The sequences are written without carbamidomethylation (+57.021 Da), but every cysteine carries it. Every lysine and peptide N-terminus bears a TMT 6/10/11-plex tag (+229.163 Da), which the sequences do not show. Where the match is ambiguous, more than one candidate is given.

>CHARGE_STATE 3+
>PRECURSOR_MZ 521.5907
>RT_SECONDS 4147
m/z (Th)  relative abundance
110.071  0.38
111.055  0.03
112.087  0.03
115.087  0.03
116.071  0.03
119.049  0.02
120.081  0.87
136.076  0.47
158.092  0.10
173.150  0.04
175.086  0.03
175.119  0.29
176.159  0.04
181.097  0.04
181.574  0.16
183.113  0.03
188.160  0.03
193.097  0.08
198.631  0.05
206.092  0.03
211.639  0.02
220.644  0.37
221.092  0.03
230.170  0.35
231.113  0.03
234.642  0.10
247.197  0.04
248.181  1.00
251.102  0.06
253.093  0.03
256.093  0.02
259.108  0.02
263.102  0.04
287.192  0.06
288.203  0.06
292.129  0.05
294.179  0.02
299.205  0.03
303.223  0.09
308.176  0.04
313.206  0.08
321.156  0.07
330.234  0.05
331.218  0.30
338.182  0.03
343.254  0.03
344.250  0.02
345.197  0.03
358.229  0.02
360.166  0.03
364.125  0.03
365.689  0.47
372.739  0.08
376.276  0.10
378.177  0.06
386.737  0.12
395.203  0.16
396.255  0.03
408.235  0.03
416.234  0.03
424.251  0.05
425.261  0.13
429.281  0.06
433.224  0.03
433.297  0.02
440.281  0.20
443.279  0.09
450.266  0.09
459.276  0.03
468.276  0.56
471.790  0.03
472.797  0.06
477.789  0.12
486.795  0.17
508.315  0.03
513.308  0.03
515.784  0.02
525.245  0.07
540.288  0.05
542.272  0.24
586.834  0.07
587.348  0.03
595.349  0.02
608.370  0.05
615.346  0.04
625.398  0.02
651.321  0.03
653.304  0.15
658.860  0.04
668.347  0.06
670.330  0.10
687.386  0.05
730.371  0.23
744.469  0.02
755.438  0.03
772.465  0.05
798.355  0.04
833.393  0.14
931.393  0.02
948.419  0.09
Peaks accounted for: 110.071 = immonium H, 112.087 = immonium R-NH3, 120.081 = immonium F, 136.076 = immonium Y, 158.092 = y(1)-NH3, 175.119 = y(1), 193.097 = internal GY-CO, 221.092 = internal GY, 230.170 = whole tag, 234.642 = b(2) 2+, 263.102 = internal FD, 292.129 = internal YQ, 303.223 = a(1), 308.176 = b(3) 2+, 321.156 = y(2)-NH3, 331.218 = b(1), 338.182 = y(2), 365.689 = b(4) 2+, 378.177 = y(3)-NH3, 395.203 = y(3), 440.281 = a(2), 450.266 = b(2)-H2O, 468.276 = b(2), 525.245 = y(4)-NH3, 542.272 = y(4), 587.348 = a(3), 615.346 = b(3), 653.304 = y(5)-NH3, 670.330 = y(5), 730.371 = b(4), 833.393 = y(6), 931.393 = y(7)-NH3, 948.419 = y(7)
Potential peptides:
1. THFDYQFGYR	99%
Calculated monoisotopic mass: 1561.7517 Da; Intensity explained: 57%; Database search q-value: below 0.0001; Protein match: La-related protein 1 (Larp1, Q6ZQ58); Location: 332-341; Order taken from the database: none

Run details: The sample comes from Mus musculus. Recorded for this sample: strain: C57BL/6J background; material: hippocampus; time: postnatal day 20; extract: total proteome (phospho-enrichment flow-through), high-pH reversed-phase fraction; tmt mix: 5 control and 5 Ndr1/2 double knockout hippocampi; fraction: high-pH fraction 4. Protease: trypsin. Acquired on Orbitrap Eclipse with HCD.